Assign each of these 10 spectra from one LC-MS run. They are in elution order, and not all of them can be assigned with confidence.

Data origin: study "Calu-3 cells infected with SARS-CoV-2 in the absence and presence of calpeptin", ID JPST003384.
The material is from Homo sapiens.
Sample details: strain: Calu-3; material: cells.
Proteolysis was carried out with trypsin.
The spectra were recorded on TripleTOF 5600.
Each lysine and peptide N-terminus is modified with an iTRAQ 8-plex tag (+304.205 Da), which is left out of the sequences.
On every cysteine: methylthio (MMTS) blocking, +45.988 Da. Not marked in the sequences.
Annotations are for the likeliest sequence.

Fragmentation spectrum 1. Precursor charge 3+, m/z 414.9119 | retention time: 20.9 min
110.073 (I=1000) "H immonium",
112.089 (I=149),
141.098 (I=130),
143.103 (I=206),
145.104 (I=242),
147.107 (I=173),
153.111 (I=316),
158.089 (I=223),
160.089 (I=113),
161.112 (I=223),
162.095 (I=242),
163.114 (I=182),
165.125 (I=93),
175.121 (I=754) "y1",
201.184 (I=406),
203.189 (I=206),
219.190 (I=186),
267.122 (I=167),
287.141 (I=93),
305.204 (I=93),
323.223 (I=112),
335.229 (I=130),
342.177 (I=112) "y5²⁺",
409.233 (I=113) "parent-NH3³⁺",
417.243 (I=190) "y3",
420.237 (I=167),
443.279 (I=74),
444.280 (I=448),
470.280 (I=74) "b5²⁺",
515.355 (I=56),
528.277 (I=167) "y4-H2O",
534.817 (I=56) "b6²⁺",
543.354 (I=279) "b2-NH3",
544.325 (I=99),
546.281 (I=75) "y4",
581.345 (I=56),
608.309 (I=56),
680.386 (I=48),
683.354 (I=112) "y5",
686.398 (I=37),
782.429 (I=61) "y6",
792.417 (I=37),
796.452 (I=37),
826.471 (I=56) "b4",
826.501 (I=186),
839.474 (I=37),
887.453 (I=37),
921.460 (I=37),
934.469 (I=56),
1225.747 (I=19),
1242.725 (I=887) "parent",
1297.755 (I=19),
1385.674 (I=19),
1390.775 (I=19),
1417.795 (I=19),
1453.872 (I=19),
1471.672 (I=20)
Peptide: RVHELER
Est. probability: 0.90

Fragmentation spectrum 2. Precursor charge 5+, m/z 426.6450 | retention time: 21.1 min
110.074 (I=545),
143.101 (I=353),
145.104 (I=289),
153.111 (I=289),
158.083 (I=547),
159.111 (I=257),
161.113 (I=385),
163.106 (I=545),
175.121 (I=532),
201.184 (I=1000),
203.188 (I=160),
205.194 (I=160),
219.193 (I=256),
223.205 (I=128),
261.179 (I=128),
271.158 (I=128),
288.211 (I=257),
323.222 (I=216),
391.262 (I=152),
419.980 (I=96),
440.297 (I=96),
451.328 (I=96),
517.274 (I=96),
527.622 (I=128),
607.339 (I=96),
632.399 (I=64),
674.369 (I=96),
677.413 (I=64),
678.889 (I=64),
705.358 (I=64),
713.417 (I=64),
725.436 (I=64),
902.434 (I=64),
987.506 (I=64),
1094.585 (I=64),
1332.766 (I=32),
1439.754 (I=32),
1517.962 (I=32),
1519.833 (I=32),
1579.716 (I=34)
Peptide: no reliable match

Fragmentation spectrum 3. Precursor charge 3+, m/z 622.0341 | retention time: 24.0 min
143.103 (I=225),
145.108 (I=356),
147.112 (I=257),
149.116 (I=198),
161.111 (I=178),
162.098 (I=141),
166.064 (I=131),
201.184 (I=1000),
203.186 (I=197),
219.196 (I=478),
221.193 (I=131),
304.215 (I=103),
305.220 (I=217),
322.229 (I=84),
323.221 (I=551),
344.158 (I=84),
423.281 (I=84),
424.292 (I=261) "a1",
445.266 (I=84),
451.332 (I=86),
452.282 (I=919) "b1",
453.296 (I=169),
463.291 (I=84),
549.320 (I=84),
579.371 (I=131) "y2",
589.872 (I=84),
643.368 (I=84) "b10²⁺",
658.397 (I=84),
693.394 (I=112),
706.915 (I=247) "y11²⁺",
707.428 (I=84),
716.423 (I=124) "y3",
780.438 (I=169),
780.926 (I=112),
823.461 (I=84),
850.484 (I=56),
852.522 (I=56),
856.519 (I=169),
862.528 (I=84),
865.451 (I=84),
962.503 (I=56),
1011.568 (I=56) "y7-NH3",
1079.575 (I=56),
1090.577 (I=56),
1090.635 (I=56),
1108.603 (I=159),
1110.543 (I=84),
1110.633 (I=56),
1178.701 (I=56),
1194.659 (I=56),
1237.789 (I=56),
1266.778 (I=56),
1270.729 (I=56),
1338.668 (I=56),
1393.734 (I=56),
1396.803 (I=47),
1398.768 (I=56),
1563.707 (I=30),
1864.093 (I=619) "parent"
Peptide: FALSLSPGAHQK
Est. probability: 0.80

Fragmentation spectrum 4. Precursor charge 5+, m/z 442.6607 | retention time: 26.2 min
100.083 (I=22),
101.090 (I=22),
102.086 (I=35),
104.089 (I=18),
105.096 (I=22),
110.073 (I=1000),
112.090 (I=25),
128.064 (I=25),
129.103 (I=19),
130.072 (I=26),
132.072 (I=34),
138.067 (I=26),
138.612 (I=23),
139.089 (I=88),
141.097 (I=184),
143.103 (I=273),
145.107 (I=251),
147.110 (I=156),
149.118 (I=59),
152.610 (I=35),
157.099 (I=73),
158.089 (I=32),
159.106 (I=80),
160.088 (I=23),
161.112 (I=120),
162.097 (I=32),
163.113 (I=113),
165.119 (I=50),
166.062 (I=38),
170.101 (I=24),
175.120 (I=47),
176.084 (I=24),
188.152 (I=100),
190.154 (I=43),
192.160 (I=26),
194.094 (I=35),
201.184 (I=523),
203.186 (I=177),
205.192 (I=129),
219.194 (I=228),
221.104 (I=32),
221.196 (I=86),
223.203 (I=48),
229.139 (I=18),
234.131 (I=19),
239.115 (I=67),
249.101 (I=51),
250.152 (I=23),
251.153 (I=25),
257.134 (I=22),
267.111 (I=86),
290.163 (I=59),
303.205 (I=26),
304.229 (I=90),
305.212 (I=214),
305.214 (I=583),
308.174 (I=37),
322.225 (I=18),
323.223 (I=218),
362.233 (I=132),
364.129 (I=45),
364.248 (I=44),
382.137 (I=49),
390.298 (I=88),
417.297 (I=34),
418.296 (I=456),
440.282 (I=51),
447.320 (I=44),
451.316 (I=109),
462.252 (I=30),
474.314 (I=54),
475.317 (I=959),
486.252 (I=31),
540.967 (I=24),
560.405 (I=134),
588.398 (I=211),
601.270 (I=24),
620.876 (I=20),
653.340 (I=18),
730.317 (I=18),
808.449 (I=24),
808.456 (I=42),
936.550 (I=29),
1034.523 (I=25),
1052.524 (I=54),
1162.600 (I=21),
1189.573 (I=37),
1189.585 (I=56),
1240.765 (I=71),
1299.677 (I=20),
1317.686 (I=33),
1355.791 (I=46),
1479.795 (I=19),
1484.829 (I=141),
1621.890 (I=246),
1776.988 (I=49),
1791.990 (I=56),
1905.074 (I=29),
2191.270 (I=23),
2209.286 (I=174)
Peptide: not identified

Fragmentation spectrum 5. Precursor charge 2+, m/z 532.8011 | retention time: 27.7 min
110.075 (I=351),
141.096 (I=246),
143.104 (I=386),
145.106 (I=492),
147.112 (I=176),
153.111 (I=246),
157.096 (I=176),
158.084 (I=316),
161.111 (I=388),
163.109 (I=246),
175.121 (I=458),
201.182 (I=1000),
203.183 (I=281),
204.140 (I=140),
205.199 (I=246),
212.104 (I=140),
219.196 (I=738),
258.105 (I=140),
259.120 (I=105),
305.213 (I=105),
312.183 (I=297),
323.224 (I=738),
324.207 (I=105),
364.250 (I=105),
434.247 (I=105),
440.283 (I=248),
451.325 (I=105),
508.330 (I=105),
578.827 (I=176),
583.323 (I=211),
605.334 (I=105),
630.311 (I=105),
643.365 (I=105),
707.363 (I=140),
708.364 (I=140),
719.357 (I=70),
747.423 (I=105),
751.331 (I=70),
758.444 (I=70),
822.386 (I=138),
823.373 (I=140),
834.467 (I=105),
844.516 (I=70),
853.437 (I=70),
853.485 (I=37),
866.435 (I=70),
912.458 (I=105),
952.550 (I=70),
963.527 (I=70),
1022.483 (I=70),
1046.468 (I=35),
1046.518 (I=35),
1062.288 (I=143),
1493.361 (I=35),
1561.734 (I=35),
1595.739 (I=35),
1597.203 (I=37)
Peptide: no reliable match

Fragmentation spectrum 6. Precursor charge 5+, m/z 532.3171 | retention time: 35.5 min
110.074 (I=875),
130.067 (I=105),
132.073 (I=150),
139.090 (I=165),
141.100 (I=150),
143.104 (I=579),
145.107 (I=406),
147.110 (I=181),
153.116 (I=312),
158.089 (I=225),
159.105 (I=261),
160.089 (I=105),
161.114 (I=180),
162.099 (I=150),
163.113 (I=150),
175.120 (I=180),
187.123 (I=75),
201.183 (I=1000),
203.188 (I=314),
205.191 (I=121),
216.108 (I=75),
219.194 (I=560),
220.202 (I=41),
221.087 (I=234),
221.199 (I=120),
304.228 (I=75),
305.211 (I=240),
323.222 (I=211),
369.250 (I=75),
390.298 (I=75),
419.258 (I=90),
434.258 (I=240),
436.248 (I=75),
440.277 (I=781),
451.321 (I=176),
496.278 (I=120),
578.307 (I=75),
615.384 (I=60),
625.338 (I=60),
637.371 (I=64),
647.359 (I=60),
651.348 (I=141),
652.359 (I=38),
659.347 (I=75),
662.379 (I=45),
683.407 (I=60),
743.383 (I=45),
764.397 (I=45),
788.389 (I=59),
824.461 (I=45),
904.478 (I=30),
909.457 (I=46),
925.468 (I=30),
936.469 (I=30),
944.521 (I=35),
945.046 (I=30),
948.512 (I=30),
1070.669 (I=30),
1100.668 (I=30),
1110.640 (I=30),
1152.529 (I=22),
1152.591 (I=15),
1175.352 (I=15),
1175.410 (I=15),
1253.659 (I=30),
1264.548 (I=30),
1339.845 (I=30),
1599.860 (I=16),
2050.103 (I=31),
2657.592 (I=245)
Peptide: unidentified

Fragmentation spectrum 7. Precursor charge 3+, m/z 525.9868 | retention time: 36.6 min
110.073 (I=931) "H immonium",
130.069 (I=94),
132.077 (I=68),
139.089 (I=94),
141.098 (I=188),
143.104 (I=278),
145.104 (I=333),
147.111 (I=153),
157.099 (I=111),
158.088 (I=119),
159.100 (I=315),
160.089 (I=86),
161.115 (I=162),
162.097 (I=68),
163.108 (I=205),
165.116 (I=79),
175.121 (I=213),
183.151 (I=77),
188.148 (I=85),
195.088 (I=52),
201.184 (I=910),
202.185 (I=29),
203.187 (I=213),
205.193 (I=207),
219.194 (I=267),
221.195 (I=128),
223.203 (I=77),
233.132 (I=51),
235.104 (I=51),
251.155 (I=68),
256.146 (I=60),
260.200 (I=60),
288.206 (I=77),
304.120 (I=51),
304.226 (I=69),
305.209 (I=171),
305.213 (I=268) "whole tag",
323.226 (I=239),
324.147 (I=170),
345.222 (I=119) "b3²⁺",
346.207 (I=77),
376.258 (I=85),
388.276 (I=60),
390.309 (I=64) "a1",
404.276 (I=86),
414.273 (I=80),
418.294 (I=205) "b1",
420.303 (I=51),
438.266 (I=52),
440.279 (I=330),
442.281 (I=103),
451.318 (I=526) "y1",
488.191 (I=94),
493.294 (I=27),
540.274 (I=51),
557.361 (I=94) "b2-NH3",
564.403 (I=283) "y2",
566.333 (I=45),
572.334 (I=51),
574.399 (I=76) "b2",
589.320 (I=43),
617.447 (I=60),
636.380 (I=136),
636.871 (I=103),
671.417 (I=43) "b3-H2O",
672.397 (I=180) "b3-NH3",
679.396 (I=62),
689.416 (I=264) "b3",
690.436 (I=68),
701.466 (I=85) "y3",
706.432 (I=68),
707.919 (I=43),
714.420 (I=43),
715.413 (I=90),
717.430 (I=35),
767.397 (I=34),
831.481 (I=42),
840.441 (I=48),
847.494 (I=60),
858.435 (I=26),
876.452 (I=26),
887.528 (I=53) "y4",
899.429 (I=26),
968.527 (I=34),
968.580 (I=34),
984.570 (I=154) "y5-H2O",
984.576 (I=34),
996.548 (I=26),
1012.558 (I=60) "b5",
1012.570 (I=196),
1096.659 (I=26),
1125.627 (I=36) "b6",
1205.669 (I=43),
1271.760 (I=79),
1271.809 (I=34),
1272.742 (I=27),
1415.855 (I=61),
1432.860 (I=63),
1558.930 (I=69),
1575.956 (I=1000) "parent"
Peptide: IRDWHLK
Est. probability: 0.70

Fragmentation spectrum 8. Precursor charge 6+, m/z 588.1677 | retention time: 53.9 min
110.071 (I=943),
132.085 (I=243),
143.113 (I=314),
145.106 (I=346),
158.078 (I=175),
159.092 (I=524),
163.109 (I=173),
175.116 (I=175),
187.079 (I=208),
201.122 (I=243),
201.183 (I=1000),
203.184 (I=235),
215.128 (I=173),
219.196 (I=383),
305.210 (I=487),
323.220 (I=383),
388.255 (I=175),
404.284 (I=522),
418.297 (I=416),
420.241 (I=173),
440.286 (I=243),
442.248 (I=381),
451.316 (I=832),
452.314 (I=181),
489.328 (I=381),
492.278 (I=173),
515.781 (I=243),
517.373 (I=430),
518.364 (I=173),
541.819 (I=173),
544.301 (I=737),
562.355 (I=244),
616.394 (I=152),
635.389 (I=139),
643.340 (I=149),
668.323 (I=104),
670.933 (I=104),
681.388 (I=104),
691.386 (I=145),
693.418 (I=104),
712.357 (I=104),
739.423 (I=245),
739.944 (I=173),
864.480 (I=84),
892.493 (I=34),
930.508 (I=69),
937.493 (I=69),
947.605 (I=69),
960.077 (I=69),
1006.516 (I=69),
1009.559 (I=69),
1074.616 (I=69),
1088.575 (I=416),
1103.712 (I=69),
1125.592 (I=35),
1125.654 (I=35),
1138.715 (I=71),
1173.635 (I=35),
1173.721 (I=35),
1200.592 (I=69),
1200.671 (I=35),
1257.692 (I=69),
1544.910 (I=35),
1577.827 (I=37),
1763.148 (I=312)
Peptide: unassigned

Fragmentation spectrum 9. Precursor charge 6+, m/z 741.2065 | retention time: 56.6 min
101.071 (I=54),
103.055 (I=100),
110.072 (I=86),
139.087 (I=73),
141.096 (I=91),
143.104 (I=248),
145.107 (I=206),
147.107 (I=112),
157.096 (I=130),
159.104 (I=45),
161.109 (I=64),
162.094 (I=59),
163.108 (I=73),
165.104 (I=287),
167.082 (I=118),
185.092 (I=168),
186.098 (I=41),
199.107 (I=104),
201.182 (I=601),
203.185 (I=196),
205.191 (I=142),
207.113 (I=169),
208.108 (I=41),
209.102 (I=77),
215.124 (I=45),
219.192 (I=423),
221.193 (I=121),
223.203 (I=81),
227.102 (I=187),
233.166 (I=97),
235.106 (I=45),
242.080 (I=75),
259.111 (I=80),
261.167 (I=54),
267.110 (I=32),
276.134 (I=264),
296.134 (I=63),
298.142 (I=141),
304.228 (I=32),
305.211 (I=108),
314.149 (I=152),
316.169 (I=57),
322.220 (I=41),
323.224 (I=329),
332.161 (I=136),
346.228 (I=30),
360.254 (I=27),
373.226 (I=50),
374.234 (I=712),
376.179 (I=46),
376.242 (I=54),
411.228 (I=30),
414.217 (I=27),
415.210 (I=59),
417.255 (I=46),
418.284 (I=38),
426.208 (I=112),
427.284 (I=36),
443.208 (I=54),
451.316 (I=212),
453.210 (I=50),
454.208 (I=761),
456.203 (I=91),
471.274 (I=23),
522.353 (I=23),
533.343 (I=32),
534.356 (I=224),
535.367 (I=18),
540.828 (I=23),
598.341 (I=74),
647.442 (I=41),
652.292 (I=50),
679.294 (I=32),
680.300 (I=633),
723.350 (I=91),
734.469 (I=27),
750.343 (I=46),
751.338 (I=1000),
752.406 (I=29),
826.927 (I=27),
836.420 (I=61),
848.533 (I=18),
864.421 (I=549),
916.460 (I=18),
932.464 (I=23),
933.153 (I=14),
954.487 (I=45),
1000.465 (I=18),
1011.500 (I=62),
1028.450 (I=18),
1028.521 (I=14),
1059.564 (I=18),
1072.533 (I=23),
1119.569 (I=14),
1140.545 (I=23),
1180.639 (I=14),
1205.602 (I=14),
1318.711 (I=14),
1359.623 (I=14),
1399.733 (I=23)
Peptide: no peptide assigned

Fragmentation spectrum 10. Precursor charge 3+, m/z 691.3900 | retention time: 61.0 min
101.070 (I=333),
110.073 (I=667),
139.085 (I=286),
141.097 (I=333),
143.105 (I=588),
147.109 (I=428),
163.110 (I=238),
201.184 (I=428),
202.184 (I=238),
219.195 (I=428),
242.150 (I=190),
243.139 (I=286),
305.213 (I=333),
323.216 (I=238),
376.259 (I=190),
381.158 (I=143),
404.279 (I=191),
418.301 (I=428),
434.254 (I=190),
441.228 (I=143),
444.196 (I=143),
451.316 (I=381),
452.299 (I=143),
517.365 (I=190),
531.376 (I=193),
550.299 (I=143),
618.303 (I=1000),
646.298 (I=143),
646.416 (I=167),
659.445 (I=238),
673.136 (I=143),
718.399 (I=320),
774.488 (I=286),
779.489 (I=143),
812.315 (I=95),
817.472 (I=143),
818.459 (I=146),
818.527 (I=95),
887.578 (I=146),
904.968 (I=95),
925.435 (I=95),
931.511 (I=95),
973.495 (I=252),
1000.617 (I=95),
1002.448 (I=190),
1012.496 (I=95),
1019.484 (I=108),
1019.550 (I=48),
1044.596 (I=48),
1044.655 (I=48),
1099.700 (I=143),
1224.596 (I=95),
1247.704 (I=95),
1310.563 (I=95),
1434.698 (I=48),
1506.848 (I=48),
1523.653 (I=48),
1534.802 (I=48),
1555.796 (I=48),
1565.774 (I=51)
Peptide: unknown